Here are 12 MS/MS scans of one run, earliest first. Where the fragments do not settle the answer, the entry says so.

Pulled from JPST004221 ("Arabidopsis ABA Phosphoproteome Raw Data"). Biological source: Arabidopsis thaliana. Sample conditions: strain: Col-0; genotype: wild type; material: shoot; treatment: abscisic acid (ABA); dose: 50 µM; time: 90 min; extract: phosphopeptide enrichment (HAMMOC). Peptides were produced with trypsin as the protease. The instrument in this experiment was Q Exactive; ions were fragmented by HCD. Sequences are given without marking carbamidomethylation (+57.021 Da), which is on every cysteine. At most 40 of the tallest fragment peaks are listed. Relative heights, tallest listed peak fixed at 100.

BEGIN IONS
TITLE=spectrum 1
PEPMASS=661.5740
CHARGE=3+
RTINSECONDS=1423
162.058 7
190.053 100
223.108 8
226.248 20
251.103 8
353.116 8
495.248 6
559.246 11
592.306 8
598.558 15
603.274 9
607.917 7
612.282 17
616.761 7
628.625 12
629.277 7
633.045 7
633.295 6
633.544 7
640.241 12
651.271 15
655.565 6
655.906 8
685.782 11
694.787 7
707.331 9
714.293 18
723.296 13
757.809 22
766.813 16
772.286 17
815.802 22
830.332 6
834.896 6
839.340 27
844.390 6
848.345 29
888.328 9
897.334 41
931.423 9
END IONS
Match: (+42.01)-M(+15.99)YSGSS(+79.97)DGESHDTSTQR (95%); alternatively (+42.01)-M(+15.99)YSGS(+79.97)SDGESHDTSTQR (5%)
Positional isomers that this scan does not fully resolve.
Modifications: acetylation on the N-terminus, oxidation on M1 and phosphorylation on S6
Chemical formula: C73H112N23O38PS
Precursor error: +0.2 ppm
Explained intensity: 66%
Matched peaks under the best match:
ion	m/z
y(5)	592.306
y(6)	707.331
y(7)	844.390
y(8)	931.423
y(10)++	559.246
y(11)++	616.761
y(14)++	772.286
y(15)++	815.802
y(16)++	897.334
y(16)+++	598.558
b(1)	190.053
b(2)	353.116
y(12)-H3PO4++	651.271
y(13)-H3PO4++	694.787
y(14)-H3PO4++	723.296
y(15)-H3PO4++	766.813
y(16)-H3PO4++	848.345
y(16)-H2O++	888.328
a(1)	162.058
p-CH4SO+++	640.241
p-H2O+++	655.565
internal-YS-CO	223.108
internal-YS	251.103

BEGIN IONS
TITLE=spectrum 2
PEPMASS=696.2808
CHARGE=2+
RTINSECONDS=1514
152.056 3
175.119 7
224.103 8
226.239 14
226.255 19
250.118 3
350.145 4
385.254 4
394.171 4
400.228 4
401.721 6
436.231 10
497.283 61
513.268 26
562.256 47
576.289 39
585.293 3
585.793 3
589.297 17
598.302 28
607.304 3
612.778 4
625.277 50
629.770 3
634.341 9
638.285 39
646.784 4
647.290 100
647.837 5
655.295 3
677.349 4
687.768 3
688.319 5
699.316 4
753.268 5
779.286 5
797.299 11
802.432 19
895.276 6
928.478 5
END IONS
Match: S(+79.97)TPGS(+79.97)PAHPPGAR (85%); alternatively ST(+79.97)PGS(+79.97)PAHPPGAR (10%)
Positional isomers that this scan does not fully resolve.
Modifications: phosphorylation on S1 and phosphorylation on S5
Chemical formula: C52H84N18O23P2
Precursor error: +2.8 ppm
Explained intensity: 53%
Matched peaks under the best match:
ion	m/z
y(1)	175.119
y(4)	400.228
y(5)	497.283
y(6)	634.341
y(8)	802.432
y(8)++	401.721
y(11)++	562.256
y(12)++	612.778
b(8)	895.276
y(9)-H3PO4++	436.231
y(10)-H3PO4	928.478
y(11)-H3PO4++	513.268
b(8)-H3PO4	797.299
p-H3PO4++	647.290
p-NH3++	687.768

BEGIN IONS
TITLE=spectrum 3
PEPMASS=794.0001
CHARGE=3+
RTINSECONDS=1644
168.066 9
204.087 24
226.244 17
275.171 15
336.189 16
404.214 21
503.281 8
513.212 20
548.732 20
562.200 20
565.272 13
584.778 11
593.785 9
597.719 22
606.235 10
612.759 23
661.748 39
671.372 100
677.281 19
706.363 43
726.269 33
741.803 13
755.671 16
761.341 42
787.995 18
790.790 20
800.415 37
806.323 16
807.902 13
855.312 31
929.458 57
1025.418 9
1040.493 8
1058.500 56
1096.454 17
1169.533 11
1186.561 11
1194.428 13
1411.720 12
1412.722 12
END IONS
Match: KS(+79.97)TEHSEEDAQEEEPAVEGAK (65%); alternatively KST(+79.97)EHSEEDAQEEEPAVEGAK (20%); alternatively KSTEHS(+79.97)EEDAQEEEPAVEGAK (10%)
Positional isomers that this scan does not fully resolve.
Matched peaks under the best match:
ion	m/z
y(3)	275.171
y(4)	404.214
y(5)	503.281
y(7)	671.372
y(7)++	336.189
y(8)	800.415
y(9)	929.458
y(10)	1058.500
y(11)	1186.561
y(11)++	593.785
b(9)++	562.200
b(10)	1194.428
b(10)++	597.719
b(11)++	661.748
b(12)++	726.269
b(13)++	790.790
b(14)++	855.312
y(10)-H2O	1040.493
y(11)-NH3	1169.533
y(11)-H2O++	584.778
b(5)-H3PO4	565.272
b(9)-H3PO4	1025.418
b(9)-H3PO4++	513.212
b(10)-H3PO4	1096.454
b(10)-H3PO4++	548.732
b(11)-H3PO4++	612.759
b(12)-H3PO4++	677.281
b(13)-H3PO4++	741.803
b(14)-H3PO4++	806.323
p-H3PO4+++	761.341
p-H2O+++	787.995

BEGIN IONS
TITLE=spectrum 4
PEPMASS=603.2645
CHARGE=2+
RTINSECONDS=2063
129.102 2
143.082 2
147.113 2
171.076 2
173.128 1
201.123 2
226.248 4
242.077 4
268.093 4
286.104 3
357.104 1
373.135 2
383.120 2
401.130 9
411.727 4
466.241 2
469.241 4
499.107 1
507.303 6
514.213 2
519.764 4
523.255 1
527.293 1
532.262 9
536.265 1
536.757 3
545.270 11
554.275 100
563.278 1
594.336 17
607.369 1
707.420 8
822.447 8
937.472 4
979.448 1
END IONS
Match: S(+79.97)TDDLSGFRK (95%)
Modifications: phosphorylation on S1
Chemical formula: C47H77N14O21P
Precursor error: +1.6 ppm
Explained intensity: 78%
Matched peaks:
ion	m/z
y(1)	147.113
y(4)	507.303
y(5)	594.336
y(6)	707.420
y(7)	822.447
y(7)++	411.727
y(8)	937.472
y(8)++	469.241
y(9)++	519.764
b(4)	499.107
y(1)-H2O	129.102
b(2)-H3PO4	171.076
b(3)-H3PO4	286.104
b(4)-H3PO4	401.130
b(5)-H3PO4	514.213
p-H3PO4++	554.275
internal-LS-CO	173.128
internal-LS	201.123

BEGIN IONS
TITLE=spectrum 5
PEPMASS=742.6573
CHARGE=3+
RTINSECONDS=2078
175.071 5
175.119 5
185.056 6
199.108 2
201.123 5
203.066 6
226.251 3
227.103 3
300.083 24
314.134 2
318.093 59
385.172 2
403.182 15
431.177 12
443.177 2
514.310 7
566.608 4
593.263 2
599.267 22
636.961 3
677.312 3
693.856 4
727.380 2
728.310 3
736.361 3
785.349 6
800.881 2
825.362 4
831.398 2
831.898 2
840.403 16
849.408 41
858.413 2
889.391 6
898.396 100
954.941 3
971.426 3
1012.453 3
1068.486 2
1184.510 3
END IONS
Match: DSDIPESEGIDKDGSS(+79.97)PNKR (85%); alternatively DSDIPESEGIDKDGS(+79.97)SPNKR (15%)
Positional isomers that this scan does not fully resolve.
Modifications: phosphorylation on S16
Chemical formula: C86H141N26O41P
Precursor error: +0.7 ppm
Explained intensity: 82%
Protein: SWI/SNF complex subunit SWI3B (SWI3B, Q84JG2)
Matched peaks under the best match:
ion	m/z
y(1)	175.119
y(4)	514.310
y(7)	825.362
y(9)	1068.486
y(12)++	677.312
y(14)++	785.349
y(16)++	898.396
y(17)++	954.941
y(17)+++	636.961
y(18)++	1012.453
b(2)	203.066
b(3)	318.093
b(4)	431.177
y(7)-H3PO4	727.380
y(14)-H3PO4++	736.361
y(15)-H3PO4++	800.881
y(16)-H3PO4++	849.408
y(16)-H2O++	889.391
b(2)-H2O	185.056
b(3)-H2O	300.083
a(2)	175.071
a(4)	403.182
internal-PE-CO	199.108
internal-PE	227.103
internal-PES	314.134
internal-PESE	443.177

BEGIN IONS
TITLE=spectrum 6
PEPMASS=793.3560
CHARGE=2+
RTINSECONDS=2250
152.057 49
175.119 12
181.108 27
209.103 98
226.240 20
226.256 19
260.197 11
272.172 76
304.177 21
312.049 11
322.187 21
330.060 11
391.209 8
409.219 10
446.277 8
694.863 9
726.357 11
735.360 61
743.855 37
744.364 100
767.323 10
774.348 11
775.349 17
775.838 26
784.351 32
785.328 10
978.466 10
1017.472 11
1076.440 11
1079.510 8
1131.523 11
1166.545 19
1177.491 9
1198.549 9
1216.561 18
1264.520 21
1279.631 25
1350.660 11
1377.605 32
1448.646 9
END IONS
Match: HALSTGSFASTSS(+79.97)PR (85%); alternatively HALSTGSFAS(+79.97)TSSPR (5%)
Positional isomers that this scan does not fully resolve.
Modifications: phosphorylation on S13
Chemical formula: C63H101N20O26P
Precursor error: +2.6 ppm
Explained intensity: 62%
Matched peaks under the best match:
ion	m/z
y(1)	175.119
y(2)	272.172
y(10)	1076.440
y(11)	1177.491
y(12)	1264.520
y(13)	1377.605
y(14)	1448.646
b(2)	209.103
b(3)	322.187
b(4)	409.219
y(10)-H3PO4	978.466
y(11)-H3PO4	1079.510
y(12)-H3PO4	1166.545
y(13)-H3PO4	1279.631
y(14)-H3PO4	1350.660
b(3)-H2O	304.177
b(4)-H2O	391.209
b(13)-H3PO4	1216.561
a(2)	181.108
p-H3PO4++	744.364
p-H2O++	784.351

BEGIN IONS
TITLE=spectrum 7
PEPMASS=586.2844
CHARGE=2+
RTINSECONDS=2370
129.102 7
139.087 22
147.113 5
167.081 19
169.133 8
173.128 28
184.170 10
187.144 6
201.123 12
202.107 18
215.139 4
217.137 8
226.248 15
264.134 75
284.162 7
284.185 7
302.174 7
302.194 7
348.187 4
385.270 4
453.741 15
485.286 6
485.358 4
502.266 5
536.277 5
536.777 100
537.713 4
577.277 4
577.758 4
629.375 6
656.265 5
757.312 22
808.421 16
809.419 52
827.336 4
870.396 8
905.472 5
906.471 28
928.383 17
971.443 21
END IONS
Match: SITITASSS(+79.97)PK (55%); alternatively SITITASS(+79.97)SPK (25%); alternatively SITITAS(+79.97)SSPK (15%)
Positional isomers that this scan does not fully resolve.
Matched peaks under the best match:
ion	m/z
y(1)	147.113
y(6)	656.265
y(7)	757.312
y(8)	870.396
y(9)	971.443
b(2)	201.123
b(3)	302.174
y(1)-H2O	129.102
b(3)-H2O	284.162
a(2)	173.128
p-H2O++	577.277

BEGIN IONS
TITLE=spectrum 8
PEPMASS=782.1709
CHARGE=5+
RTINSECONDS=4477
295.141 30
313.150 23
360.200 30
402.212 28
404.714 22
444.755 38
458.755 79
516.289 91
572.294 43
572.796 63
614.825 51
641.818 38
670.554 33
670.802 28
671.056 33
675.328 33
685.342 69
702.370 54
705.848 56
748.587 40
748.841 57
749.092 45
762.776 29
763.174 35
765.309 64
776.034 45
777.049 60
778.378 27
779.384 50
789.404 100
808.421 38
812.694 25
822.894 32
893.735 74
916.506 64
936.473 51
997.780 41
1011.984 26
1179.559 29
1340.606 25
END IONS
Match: THKPNQPIPSQPFASSS(+79.97)PSFHPQADPTHPFASSTAK (35%); alternatively THKPNQPIPSQPFAS(+79.97)SSPSFHPQADPTHPFASSTAK (10%); alternatively THKPNQPIPSQPFASS(+79.97)SPSFHPQADPTHPFASSTAK (10%); alternatively another sequence or form (45%)
Positional isomers that this scan does not fully resolve.
Matched peaks under the best match:
ion	m/z
y(8)	808.421
y(8)++	404.714
y(11)++	572.294
y(19)++	1011.984
y(25)+++	893.735
y(28)+++	997.780
b(7)++	402.212
b(8)	916.506
b(8)++	458.755
b(11)++	614.825
internal-PSQ-H2O	295.141
internal-PSQ	313.150

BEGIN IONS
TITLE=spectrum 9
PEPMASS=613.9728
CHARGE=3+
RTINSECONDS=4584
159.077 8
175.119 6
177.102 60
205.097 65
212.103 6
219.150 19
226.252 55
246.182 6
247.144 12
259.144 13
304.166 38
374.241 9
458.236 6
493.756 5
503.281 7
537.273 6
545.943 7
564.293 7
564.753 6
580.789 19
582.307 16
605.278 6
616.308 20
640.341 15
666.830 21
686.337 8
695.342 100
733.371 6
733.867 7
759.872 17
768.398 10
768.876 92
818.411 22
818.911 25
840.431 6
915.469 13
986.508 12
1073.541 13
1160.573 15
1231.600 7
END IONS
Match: GFVFGTASSAFQHEGAVK (99%)
Modifications: none
Chemical formula: C84H122N22O25
Precursor error: +0.8 ppm
Explained intensity: 83%
Matched peaks:
ion	m/z
y(2)	246.182
y(4)	374.241
y(5)	503.281
y(6)	640.341
y(7)	768.398
y(8)	915.469
y(8)++	458.236
y(9)	986.508
y(9)++	493.756
y(10)	1073.541
y(10)++	537.273
y(11)	1160.573
y(11)++	580.789
y(12)	1231.600
y(12)++	616.308
y(13)++	666.830
y(14)++	695.342
y(15)++	768.876
y(16)++	818.411
y(16)+++	545.943
b(2)	205.097
b(3)	304.166
y(14)-H2O++	686.337
y(15)-H2O++	759.872
a(2)	177.102
internal-GT	159.077
internal-FV-CO	219.150
internal-FV	247.144
y(16)++ 13C	818.911

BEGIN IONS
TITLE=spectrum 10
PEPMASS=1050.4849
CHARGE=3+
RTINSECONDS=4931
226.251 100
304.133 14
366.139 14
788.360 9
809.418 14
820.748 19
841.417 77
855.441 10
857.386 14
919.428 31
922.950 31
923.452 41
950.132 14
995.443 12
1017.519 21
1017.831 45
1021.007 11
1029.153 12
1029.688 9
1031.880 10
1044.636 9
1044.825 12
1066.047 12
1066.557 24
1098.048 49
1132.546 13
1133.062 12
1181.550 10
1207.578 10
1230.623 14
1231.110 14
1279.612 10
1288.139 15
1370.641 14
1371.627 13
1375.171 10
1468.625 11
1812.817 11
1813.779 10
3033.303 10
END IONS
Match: GM(+15.99)VSSGGPVS(+79.97)PGPVYPGGRPGAGGLM(+15.99)PGMPGTR (55%); alternatively GM(+15.99)VSSGGPVS(+79.97)PGPVYPGGRPGAGGLMPGM(+15.99)PGTR (35%)
Positional isomers that this scan does not fully resolve.
Matched peaks under the best match:
ion	m/z
y(18)++	841.417
y(19)++	922.950
y(21)++	1021.007
y(23)++	1098.048
y(24)++	1181.550
y(26)++	1279.612
b(3)	304.133
b(9)	788.360
b(15)	1468.625
b(21)++	995.443
y(18)-CH4SO++	809.418
y(23)-CH4SO++	1066.047
y(24)-H3PO4++	1132.546
y(26)-H3PO4++	1230.623
y(29)-NH3++	1371.627
b(10)-H3PO4	857.386
b(14)-H3PO4	1207.578
b(15)-H3PO4	1370.641
p-H3PO4+++	1017.831
p-CH4SO+++	1029.153
p-NH3+++	1044.825
y(19)++ 13C	923.452
y(23)-CH4SO++ 13C	1066.557

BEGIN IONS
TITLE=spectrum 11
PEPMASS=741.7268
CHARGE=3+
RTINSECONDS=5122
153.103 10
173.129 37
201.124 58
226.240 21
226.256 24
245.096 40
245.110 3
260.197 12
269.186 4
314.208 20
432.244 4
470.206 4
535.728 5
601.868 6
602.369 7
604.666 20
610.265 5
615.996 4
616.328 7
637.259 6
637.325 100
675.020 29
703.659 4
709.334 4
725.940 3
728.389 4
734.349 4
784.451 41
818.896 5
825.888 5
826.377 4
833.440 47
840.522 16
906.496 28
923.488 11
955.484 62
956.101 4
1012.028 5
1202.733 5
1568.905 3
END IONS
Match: SLLPM(+15.99)PGAAS(+79.97)PHKPVLVGDLK (90%)
Modifications: oxidation on M5 and phosphorylation on S10
Chemical formula: C97H164N25O30PS
Precursor error: +2.3 ppm
Explained intensity: 78%
Matched peaks:
ion	m/z
y(2)	260.197
y(4)	432.244
y(8)	840.522
y(11)	1202.733
y(11)++	601.868
y(16)++	833.440
y(18)++	955.484
y(18)+++	637.325
y(19)++	1012.028
y(19)+++	675.020
b(2)	201.124
b(3)	314.208
y(16)-H3PO4++	784.451
y(18)-H3PO4++	906.496
y(18)-CH4SO++	923.488
a(2)	173.129
internal-PM(+15.99)	245.096
internal-PM(+15.99)PGA	470.206
y(11)++ 13C	602.369

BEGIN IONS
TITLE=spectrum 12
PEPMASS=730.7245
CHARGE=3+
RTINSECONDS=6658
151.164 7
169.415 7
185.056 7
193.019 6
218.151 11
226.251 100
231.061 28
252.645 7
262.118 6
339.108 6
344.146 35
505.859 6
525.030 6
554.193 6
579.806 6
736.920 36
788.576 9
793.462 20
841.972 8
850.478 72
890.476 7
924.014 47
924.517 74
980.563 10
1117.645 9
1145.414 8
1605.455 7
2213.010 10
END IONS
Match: DDLFNINAGIVKNLCTAIAK (90%)
Modifications: only the fixed ones
Chemical formula: C96H160N26O30S
Precursor error: +0.1 ppm
Explained intensity: 65%
Matched peaks:
ion	m/z
y(2)	218.151
y(8)	890.476
y(10)	1117.645
y(14)++	736.920
y(15)++	793.462
y(16)++	850.478
y(17)++	924.014
y(18)++	980.563
b(2)	231.061
b(3)	344.146
y(16)-NH3++	841.972
internal-FN	262.118
y(17)++ 13C	924.517